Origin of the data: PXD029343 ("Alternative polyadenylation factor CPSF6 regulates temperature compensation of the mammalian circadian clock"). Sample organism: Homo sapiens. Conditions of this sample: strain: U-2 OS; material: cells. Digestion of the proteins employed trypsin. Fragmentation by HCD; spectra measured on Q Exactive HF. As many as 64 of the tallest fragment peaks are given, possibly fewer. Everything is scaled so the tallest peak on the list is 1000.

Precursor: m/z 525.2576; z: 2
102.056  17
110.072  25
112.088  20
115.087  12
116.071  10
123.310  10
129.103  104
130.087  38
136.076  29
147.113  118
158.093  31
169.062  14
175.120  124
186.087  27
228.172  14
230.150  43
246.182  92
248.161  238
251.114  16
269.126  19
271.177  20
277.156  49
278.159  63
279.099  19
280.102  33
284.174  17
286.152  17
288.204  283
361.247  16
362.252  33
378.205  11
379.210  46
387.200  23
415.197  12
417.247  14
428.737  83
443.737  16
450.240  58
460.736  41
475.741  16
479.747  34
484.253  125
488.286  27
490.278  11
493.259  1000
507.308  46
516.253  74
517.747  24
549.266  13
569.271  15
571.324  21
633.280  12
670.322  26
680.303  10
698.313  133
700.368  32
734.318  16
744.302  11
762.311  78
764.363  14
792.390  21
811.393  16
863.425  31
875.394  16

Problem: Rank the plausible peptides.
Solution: EREM(ox)AEIR (almost certain, 99%)

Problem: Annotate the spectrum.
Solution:
| m/z | ion |
|---|---|
| 102.056 | a1 |
| 112.088 | imm R-NH3 |
| 158.093 | y1-NH3 |
| 175.120 | y1 |
| 269.126 | b2-NH3 |
| 271.177 | y2-NH3 |
| 286.152 | b2 |
| 288.204 | y2 |
| 387.200 | a3 |
| 415.197 | b3 |
| 417.247 | y3 |
| 428.737 | y7-CH4SO^2+ |
| 460.736 | y7^2+ |
| 488.286 | y4 |
| 493.259 | precursor-CH4SO^2+ |
| 516.253 | precursor-H2O^2+ |
| 569.271 | b5-CH4SO |
| 571.324 | y5-CH4SO |
| 698.313 | b6-CH4SO |
| 700.368 | y6-CH4SO |
| 734.318 | a6 |
| 744.302 | b6-H2O |
| 762.311 | b6 |
| 764.363 | y6 |
| 811.393 | b7-CH4SO |
| 875.394 | b7 |

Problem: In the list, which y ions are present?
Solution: y1, y2, y3, y4, y6 and y7.